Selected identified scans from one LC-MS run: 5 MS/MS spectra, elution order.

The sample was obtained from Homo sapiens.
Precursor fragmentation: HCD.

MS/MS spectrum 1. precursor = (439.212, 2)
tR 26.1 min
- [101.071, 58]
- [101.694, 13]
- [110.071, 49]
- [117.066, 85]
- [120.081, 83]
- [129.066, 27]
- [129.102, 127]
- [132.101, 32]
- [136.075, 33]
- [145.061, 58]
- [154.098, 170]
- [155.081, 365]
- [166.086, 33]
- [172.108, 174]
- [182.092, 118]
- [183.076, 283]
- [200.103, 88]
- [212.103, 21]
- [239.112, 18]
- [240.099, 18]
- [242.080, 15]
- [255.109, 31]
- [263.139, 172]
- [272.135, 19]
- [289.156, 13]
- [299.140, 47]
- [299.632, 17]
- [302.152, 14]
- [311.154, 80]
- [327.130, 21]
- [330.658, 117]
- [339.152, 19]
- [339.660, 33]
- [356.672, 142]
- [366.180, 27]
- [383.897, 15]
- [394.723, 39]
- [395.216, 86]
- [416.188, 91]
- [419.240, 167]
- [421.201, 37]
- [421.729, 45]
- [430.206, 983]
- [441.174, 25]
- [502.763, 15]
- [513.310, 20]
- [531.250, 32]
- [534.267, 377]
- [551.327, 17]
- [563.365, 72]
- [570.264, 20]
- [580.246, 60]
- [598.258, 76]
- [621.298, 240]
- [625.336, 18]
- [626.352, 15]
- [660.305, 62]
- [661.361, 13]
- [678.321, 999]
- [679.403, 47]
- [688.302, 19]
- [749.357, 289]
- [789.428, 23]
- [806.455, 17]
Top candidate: QAGSDRPF
Estimated probability: 99%
Modified residues: none; Matched intensity: 77%; Protein: Hydroxymethylglutaryl-CoA synthase, mitochondrial (HMGCS2, P54868); Protein positions: 283-290; Taxon: Homo sapiens
Peak annotations: a1 101.071; internal GS-CO 117.066; Imm-F 120.081; internal AG 129.066; internal GS 145.061; y1 166.086; a2 172.108; b2-H2O 182.092; b2-NH3 183.076; b2 200.103; b3-H2O 239.112; b3-NH3 240.099; y2 263.139; internal DR 272.135; b6-H2O²⁺ 299.140; b6-NH3²⁺ 299.632; y5²⁺ 311.154; b4-NH3 327.130; y6-H2O²⁺ 330.658; y6²⁺ 339.660; b7²⁺ 356.672; y7-H2O²⁺ 366.180; internal GSDR 416.188; y3 419.240; precursor-H2O²⁺ 430.206; b5-H2O 441.174; y4 534.267; b6-NH3 598.258; y5 621.298; y6-H2O 660.305; y6 678.321; y7 749.357

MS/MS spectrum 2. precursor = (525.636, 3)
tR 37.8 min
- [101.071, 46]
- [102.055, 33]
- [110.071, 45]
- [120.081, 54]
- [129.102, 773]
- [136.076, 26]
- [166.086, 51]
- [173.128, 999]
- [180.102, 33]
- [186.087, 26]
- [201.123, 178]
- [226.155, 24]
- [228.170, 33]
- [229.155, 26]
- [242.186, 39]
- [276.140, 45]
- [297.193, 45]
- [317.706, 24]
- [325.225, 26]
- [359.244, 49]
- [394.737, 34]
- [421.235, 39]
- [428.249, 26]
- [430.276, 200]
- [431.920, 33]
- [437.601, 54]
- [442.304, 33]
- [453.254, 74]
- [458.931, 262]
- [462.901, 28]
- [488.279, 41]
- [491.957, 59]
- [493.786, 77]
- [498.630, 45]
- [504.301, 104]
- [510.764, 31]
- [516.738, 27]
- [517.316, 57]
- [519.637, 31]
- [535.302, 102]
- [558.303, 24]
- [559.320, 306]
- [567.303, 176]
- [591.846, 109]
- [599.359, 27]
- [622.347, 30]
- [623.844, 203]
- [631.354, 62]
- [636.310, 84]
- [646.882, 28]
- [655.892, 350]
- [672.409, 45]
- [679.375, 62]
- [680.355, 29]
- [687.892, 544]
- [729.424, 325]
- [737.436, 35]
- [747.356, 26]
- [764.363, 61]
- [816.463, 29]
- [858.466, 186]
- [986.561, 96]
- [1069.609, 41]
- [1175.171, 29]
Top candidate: TVKLM(ox)KEGLEAARL
Estimated probability: 99%
Modified residues: oxidation on M5; Matched intensity: 69%; Protein: Betaine--homocysteine S-methyltransferase 1 (BHMT, Q93088); Protein positions: 227-240; Taxon: Homo sapiens
Peak annotations: Imm-E 102.055; a2 173.128; b2 201.123; internal VK 228.170; internal KL 242.186; internal M(ox)K 276.140; y3 359.244; internal KEGL 428.249; y4 430.276; b4 442.304; y12³⁺ 458.931; y13³⁺ 491.957; y9²⁺ 493.786; precursor-CH4SO³⁺ 504.301; internal KLM(ox)K 517.316; precursor-H2O³⁺ 519.637; y10-CH4SO²⁺ 535.302; y10-H2O²⁺ 558.303; y5 559.320; y10²⁺ 567.303; y11-CH4SO²⁺ 591.846; y11²⁺ 623.844; y12-CH4SO²⁺ 655.892; y6 672.409; y12-NH3²⁺ 679.375; y12²⁺ 687.892; y7 729.424; y8 858.466; y9 986.561

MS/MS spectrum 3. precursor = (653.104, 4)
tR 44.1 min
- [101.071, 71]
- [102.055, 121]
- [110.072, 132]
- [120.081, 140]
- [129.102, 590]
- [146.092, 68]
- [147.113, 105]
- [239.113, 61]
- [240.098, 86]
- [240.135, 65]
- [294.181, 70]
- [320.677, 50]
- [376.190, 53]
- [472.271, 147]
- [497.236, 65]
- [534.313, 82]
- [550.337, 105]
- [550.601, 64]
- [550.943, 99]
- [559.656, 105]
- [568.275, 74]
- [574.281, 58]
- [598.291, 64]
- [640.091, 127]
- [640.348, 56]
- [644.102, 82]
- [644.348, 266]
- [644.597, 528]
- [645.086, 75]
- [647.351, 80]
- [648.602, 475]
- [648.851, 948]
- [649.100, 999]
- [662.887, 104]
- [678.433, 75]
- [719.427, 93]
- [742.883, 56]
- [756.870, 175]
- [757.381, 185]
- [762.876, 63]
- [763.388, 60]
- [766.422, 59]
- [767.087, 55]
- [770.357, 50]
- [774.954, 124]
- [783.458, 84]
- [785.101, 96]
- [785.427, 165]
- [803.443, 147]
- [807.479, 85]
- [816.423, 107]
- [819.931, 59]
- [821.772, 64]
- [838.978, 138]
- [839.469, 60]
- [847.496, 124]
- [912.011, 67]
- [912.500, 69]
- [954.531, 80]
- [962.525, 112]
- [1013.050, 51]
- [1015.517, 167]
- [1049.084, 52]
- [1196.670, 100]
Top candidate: QQKEATTEQQLKELFEKQKFK
Estimated probability: 99%
Modified residues: none; Matched intensity: 62%; Protein: Betaine--homocysteine S-methyltransferase 1 (BHMT, Q93088); Protein positions: 384-404; Taxon: Homo sapiens
Peak annotations: a1 101.071; Imm-E 102.055; Imm-F 120.081; y1-H2O 129.102; y1 147.113; b2-H2O 239.113; b2-NH3 240.098; y2 294.181; b4-NH3 497.236; y8²⁺ 534.313; y4 550.337; b5-NH3 568.275; precursor-H2O⁴⁺ 648.602; precursor-NH3⁴⁺ 648.851; precursor-NH3⁴⁺+i 649.100; y10²⁺ 662.887; y5 678.433; y11²⁺ 719.427; b13-H2O²⁺ 762.876; b13-NH3²⁺ 763.388; b7-NH3 770.357; y12-NH3²⁺ 774.954; y12²⁺ 783.458; y19³⁺ 785.101; y6 807.479; b14-NH3²⁺ 819.931; b20³⁺ 821.772; y13-NH3²⁺ 838.978; y13²⁺ 847.496; y14²⁺ 912.011; y7 954.531; y15²⁺ 962.525; y16²⁺ 1013.050; y9 1196.670

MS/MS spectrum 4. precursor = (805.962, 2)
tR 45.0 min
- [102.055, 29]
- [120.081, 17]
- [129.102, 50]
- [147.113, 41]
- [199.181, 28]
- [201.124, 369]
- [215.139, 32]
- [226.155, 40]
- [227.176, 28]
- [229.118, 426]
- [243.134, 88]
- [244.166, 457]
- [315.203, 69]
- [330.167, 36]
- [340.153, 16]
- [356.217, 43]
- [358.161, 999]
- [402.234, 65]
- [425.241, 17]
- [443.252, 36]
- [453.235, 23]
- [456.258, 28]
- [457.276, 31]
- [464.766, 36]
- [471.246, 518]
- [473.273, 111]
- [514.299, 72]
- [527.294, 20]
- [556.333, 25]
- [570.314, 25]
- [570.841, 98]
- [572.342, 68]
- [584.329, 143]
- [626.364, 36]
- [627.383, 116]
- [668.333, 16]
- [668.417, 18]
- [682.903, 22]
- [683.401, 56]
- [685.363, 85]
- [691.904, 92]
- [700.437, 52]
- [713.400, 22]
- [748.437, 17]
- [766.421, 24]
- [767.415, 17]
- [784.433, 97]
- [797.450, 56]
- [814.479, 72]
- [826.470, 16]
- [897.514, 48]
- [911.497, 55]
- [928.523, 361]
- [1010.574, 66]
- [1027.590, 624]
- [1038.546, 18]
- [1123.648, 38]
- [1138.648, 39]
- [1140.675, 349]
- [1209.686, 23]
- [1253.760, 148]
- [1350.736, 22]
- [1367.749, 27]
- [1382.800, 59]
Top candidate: DLELIVNNKVASAPK
Estimated probability: 99%
Modified residues: none; Matched intensity: 90%; Protein: Bile acid-CoA:amino acid N-acyltransferase (BAAT, Q14032); Protein positions: 109-123; Taxon: Homo sapiens
Peak annotations: Imm-E 102.055; y1-H2O 129.102; y1 147.113; internal LI-CO 199.181; a2 201.124; internal LE-CO 215.139; y2-H2O 226.155; internal LI 227.176; b2 229.118; internal LE 243.134; y2 244.166; y3 315.203; a3 330.167; b3-H2O 340.153; internal LEL 356.217; b3 358.161; y4 402.234; a4 443.252; b4-H2O 453.235; internal VNNK 456.258; y9²⁺ 464.766; b4 471.246; y5 473.273; y10²⁺ 514.299; a5 556.333; y11²⁺ 570.841; y6 572.342; b5 584.329; y12²⁺ 627.383; y13-H2O²⁺ 682.903; b6 683.401; y13²⁺ 691.904; y7 700.437; y8 814.479; y9 928.523; y10 1027.590; y11-NH3 1123.648; b10 1138.648; y11 1140.675; b11 1209.686; y12 1253.760; b13-NH3 1350.736; b13 1367.749; y13 1382.800

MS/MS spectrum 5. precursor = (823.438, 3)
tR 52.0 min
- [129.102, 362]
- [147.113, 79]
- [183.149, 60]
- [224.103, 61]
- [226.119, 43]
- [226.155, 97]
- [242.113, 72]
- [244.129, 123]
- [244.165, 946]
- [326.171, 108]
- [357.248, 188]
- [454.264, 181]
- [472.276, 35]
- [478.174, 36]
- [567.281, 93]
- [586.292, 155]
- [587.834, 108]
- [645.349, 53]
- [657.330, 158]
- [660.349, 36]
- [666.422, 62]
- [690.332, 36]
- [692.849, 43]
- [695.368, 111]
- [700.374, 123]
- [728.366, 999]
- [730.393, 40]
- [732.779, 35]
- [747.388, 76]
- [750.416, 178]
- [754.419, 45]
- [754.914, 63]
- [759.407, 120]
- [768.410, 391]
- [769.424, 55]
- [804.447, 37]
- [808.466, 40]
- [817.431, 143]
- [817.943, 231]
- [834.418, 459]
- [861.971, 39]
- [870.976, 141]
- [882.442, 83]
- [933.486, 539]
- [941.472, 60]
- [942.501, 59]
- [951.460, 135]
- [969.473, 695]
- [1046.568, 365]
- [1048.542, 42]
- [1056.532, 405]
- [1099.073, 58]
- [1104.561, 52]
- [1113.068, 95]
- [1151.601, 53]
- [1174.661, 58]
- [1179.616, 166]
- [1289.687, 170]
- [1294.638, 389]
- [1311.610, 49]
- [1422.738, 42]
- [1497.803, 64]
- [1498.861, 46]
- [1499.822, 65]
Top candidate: RVSQDAAPGSPLDKLVSSTSDLPK
Estimated probability: 99%
Modified residues: none; Matched intensity: 89%; Protein: Hydroxymethylglutaryl-CoA synthase, mitochondrial (HMGCS2, P54868); Protein positions: 424-447; Taxon: Homo sapiens
Peak annotations: y1-H2O 129.102; y1 147.113; internal PGS-H2O 224.103; internal APG 226.119; y2-H2O 226.155; internal PGS 242.113; internal DK 244.129; y2 244.165; internal PLD 326.171; y3 357.248; y4-H2O 454.264; y4 472.276; b5 586.292; y11²⁺ 587.834; y12²⁺ 645.349; b6 657.330; y6 660.349; a7 700.374; b7 728.366; y7 747.388; y14²⁺ 750.416; b15-H2O²⁺ 759.407; b15²⁺ 768.410; precursor-H2O³⁺ 817.431; b16²⁺ 817.943; y8 834.418; y17-H2O²⁺ 861.971; y17²⁺ 870.976; b9 882.442; y9 933.486; a10 941.472; b10-H2O 951.460; b10 969.473; y10 1046.568; b21²⁺ 1056.532; b22-NH3²⁺ 1104.561; b22²⁺ 1113.068; y11 1174.661; b12 1179.616; y12 1289.687; b13 1294.638; b14 1422.738; y14 1499.822